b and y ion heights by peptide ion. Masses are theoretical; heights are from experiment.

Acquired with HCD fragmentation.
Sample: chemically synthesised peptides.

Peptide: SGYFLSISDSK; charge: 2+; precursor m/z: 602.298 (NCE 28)
145.061 6 b2
147.113 2 y1
234.145 20 y2
308.124 85 b3
349.172 9 y3
436.204 30 y4
448.740 2 y8^2
455.193 23 b4
530.271 6 y9^2
549.288 20 y5
568.277 10 b5
636.320 100 y6
655.309 2 b6
749.404 79 y7
896.472 65 y8
1059.536 6 y9
1116.557 2 y10

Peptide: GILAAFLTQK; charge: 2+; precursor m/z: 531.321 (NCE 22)
147.113 7 y1
171.113 52 b2
275.171 6 y2
284.197 70 b3
354.208 2 y6^2
355.234 36 b4
376.219 29 y3
389.727 2 y7^2
426.271 24 b5
446.269 100 y8^2
489.303 16 y4
573.340 11 b6
636.372 49 y5
686.424 10 b7
707.409 84 y6
778.446 92 y7
787.471 3 b8
891.530 55 y8
915.530 2 b9

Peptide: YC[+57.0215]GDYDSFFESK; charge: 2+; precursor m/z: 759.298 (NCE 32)
147.113 14 y1
234.145 74 y2
324.101 74 b2
363.187 37 y3
381.123 9 b3
496.150 20 b4
510.256 69 y4
657.324 23 y5
677.766 11 y11^2
744.356 51 y6
859.383 40 y7
1022.447 37 y8
1137.474 17 y9
1194.495 100 y10
1354.526 17 y11

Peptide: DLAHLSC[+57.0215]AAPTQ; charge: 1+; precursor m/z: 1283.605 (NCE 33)
147.076 4 y1
229.118 2 b2
248.124 3 y2
300.155 2 b3
345.177 29 y3
416.214 8 y4
437.214 100 b4
550.298 69 b5
637.330 36 b6
647.282 2 y6
734.314 2 y7
797.361 24 b7
847.398 1 y8
868.398 62 b8
939.435 72 b9
984.457 9 y9
1036.488 1 b10
1055.494 2 y10
1137.536 3 b11
1168.578 1 y11

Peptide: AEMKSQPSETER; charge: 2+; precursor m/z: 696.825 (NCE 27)
175.119 7 y1
201.087 19 b2
332.127 9 b3
405.209 7 y3
460.222 10 b4
531.265 34 y9^2
534.252 1 y4
547.254 13 b5
596.785 94 y10^2
621.284 3 y5
661.306 7 y11^2
675.313 37 b6
718.337 100 y6
846.395 25 y7
933.427 99 y8
988.440 4 b9
1061.522 13 y9
1192.563 6 y10
1218.531 4 b11

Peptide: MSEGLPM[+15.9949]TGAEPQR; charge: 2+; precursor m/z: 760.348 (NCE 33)
175.119 6 y1
219.080 12 b2
348.122 3 b3
400.230 31 y3
405.144 18 b4
453.211 2 y8^2
501.737 55 y9^2
518.228 3 b5
529.273 7 y4
558.279 2 y10^2
600.310 3 y5
657.331 16 y6
758.379 26 y7
905.415 8 y8
1002.467 100 y9
1115.551 2 y10
1172.573 6 y11
1301.615 2 y12